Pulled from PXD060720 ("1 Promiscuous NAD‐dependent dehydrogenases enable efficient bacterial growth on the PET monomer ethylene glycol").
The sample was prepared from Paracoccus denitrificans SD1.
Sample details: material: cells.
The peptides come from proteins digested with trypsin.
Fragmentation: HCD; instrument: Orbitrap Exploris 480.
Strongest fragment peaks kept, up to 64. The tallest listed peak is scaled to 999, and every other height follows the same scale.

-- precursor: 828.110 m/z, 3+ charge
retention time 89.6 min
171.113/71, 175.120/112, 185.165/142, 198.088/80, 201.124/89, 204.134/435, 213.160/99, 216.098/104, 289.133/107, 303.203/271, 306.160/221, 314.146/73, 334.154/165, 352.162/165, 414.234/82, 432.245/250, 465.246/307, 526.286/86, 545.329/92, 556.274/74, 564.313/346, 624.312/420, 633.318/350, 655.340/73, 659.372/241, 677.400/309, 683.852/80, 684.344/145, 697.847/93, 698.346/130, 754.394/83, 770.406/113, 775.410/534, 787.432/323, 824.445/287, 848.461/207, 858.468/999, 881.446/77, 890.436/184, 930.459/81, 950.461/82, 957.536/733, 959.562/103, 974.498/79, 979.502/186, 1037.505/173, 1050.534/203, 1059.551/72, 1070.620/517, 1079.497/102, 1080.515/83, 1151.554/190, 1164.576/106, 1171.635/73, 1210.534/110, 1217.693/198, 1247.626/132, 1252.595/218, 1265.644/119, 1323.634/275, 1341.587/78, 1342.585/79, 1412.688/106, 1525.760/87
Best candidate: VDHLVIGGGMANTFLVAQNIEVGK, 0.99
Chemical formula: C110H180N30O33S; Theoretical neutral mass: 2481.3050 Da; Share of listed intensity explained: 67%; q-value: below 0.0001; Taxon: Paracoccus denitrificans; Residues whose order the peaks leave open: V1-H3, G23-K24
Marked peaks:
int IG 171.113
int LV-CO 185.165
int NT-H2O 198.088
y2 204.134
int LV 213.160
int NT 216.098
y3 303.203
int AQN 314.146
b3-H2O 334.154
b3 352.162
y4-H2O 414.234
y4 432.245
b4 465.246
y5 545.329
b5 564.313
b13-H2O 2+ 624.312
b13 2+ 633.318
y6 659.372
b6 677.400
b14-H2O 2+ 697.847
b14-NH3 2+ 698.346
b15-H2O 2+ 754.394
y7-NH3 770.406
y7 787.432
b9 848.461
y8 858.468
y9 957.536
b10 979.502
b11 1050.534
y10 1070.620
b12 1164.576
y11 1217.693
b13-H2O 1247.626
b14 1412.688
Likely co-fragmented peptide: WFATNFDPEINFR [z=2] - y1 175.120, y6 775.410, y7 890.436, y8 1037.505, y9 1151.554, y10 1252.595, y11 1323.634